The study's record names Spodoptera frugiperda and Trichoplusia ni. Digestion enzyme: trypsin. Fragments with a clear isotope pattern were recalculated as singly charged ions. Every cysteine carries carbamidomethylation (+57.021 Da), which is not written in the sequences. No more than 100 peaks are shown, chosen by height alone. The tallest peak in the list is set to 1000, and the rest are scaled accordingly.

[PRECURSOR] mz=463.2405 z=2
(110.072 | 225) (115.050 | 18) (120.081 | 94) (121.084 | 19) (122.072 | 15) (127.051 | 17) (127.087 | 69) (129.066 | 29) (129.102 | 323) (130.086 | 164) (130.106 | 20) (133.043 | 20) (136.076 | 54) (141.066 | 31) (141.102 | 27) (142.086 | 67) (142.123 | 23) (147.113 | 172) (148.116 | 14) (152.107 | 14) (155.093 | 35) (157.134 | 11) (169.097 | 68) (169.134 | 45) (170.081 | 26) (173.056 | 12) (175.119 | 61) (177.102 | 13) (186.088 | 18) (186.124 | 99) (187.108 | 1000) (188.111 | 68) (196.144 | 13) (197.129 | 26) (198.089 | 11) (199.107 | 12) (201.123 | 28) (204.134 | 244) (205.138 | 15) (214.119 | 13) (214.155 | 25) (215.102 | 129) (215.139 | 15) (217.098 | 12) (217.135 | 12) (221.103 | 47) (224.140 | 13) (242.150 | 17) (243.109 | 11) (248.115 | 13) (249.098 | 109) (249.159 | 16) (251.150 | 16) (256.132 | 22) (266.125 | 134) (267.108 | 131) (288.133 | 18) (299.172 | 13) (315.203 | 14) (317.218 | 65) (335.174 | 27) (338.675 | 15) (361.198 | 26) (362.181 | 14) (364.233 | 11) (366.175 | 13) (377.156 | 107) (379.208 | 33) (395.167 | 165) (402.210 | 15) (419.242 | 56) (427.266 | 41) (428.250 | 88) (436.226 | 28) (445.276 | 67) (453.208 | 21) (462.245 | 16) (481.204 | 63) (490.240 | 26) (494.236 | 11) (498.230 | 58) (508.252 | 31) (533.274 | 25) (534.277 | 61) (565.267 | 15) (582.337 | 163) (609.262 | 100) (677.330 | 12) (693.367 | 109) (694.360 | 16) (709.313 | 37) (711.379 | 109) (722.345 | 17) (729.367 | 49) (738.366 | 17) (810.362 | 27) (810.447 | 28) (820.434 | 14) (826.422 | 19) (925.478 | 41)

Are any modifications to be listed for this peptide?
No modifications to list.

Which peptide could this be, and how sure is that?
{"DVEHQIGK": "99%"}

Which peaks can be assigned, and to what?
110.072 [H immonium], 129.102 [y1-H2O], 130.086 [y1-NH3], 130.106 [y1-H2O 13C], 147.113 [y1], 148.116 [y1 13C], 186.124 [y2-H2O], 187.108 [a2], 188.111 [a2 13C], 204.134 [y2], 205.138 [y2 13C], 214.155 [int QI-CO], 215.102 [b2], 242.150 [int QI], 249.098 [int EH-H2O], 266.125 [int HQ], 267.108 [int EH], 299.172 [int QIG], 317.218 [y3], 366.175 [int VEH], 377.156 [int EHQ-H2O], 379.208 [int HQI], 395.167 [int EHQ], 427.266 [y4-H2O], 428.250 [y4-NH3], 445.276 [y4], 453.208 [a4], 481.204 [b4], 494.236 [int VEHQ], 508.252 [int EHQI], 582.337 [y5], 609.262 [b5], 693.367 [y6-H2O], 711.379 [y6], 722.345 [b6], 810.447 [y7], 925.478 [precursor]

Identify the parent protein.
T-complex protein 1 subunit epsilon (LOC118279920, A0A9R0F2X2, Spodoptera frugiperda), residues 83 to 90; number of other genes with the same peptide: 1.